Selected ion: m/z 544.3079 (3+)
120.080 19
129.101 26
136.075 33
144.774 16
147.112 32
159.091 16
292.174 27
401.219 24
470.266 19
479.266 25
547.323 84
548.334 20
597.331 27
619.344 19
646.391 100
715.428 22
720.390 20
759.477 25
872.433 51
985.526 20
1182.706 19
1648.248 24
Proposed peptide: KKEEIDEIVMGIVK (strong)
Modifications: none; Precursor mass error: +0.4 ppm; Bond coverage: 5 of 13; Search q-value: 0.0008; Taxon: Caenorhabditis elegans; Precursor neutral mass: 1629.902 Da
Peaks accounted for: 129.101 b2 2+ | 147.112 y1 | 401.219 int(IVMG) | 547.323 y5 | 646.391 y6 | 759.477 y7 | 872.433 b7 | 985.526 b8

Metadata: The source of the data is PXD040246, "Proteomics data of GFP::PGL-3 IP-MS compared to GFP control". This one is from Caenorhabditis elegans. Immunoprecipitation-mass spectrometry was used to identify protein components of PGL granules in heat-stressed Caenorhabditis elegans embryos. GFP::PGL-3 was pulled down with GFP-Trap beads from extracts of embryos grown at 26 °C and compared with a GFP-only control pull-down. The sample: material: embryos; treatment: heat stress (26 °C); extract: GFP-Trap immunoprecipitation. The digest was prepared with trypsin. Spectra from Orbitrap Exploris 480, fragmentation method HCD.